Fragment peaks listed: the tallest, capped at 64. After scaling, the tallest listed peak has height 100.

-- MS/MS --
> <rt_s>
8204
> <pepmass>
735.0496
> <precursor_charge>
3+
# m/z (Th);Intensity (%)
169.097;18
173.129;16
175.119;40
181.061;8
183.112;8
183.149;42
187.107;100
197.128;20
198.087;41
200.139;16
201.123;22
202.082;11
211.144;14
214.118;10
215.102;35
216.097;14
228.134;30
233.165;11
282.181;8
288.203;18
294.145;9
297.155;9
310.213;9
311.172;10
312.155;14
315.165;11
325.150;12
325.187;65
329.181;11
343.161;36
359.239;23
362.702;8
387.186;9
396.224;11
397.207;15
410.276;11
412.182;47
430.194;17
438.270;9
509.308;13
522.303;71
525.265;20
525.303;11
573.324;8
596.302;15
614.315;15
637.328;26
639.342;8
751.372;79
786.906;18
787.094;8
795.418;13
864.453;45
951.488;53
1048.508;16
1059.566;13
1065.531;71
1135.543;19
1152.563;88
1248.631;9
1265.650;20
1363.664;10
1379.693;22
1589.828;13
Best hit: DVQSLAPLNLSNSLNDYAIR (very high)
Modified residues: none; Elemental formula: C95H155N27O33; Precursor mass error: -0.5 ppm; Bonds covered: 16 of 19; Protein: Cordon-bleu WH2 repeat protein like 1 (cobll1b, A0A8C4HRX7); Protein positions: 220-239; Taxon: Dicentrarchus labrax; Stretches of unproven order: D1-V2, L5-A6, P7-L8
Fragment ions: internal-AP 169.097, internal-SL-28 173.129, y1 175.119, internal-SL-18 183.112, internal-PL-28 183.149, a2 187.107, internal-QS-18 198.087, internal-VQ-28 200.139, internal-SL 201.123, internal-SN 202.082, internal-PL 211.144, b2 215.102, internal-QS 216.097, internal-VQ 228.134, internal-LAP 282.181, y2 288.203, internal-QSL-18 311.172, a3 315.165, b3-18 325.150, internal-PLN 325.187, internal-QSL 329.181, b3 343.161, y3 359.239, internal-APLN 396.224, b4-18 412.182, b4 430.194, internal-PLNL 438.270, y4 522.303, b5-18 525.265, internal-PLNLS 525.303, b6-18 596.302, b6 614.315, y5 637.328, internal-PLNLSN 639.342, y6 751.372, y14-17^2 786.906, y14^2 795.418, y7 864.453, y8 951.488, y9-17 1048.508, y9 1065.531, y10-17 1135.543, y10 1152.563, y11-17 1248.631, y11 1265.650, y12 1379.693, y14 1589.828

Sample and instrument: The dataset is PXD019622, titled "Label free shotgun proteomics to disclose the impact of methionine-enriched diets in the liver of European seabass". Source species: Dicentrarchus labrax. Proteins were cut into peptides with trypsin. Run on Q Exactive.